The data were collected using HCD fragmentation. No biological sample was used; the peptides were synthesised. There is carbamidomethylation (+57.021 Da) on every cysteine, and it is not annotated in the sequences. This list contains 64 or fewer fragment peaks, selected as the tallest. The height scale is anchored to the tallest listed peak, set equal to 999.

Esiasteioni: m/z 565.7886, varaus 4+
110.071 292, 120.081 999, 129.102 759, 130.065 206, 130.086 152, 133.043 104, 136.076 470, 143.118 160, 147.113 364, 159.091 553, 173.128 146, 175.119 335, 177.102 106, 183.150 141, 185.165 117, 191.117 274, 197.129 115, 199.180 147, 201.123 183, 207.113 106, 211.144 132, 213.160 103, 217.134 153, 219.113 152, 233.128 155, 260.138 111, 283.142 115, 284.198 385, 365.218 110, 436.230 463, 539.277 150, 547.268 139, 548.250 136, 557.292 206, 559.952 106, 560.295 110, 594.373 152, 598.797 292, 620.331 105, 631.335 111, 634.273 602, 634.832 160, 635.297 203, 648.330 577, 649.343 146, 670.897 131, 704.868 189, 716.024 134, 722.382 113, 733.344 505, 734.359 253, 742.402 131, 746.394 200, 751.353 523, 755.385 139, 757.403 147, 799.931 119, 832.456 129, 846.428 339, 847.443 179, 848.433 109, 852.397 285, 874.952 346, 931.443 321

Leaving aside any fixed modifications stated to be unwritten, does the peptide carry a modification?
Negative.

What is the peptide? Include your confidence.
FACKISSHPPAVITWEFNR
Certainty: 99%
Also possible: none in contention

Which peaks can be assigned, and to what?
immonium F (120.081), b12 2+ (648.330), immonium W (159.091), y5 (751.353), y5-H2O (733.344), y3 (436.230), int(AVI) (284.198), y1 (175.119), b8 (931.443), immonium H (110.071), b11 2+ (598.797), y6 (852.397), a2 (191.117), b14-H2O 2+ (746.394), b13 2+ (704.868), int(IS) (201.123), b2 (219.113), int(IS-CO) (173.128), b14 2+ (755.385), y4-H2O (547.268), y4-NH3 (548.250), int(VI-CO) (185.165), y4 2+ (283.142), int(PPAV) (365.218), b15 2+ (848.433), b5 (620.331), immonium C(cam) (133.043), int(VI) (213.160)

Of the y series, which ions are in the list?
y1, y3, y4, y5 and y6.

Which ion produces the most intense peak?
The identity of the m/z 120.081 peak is immonium F: the immonium ion of phenylalanine.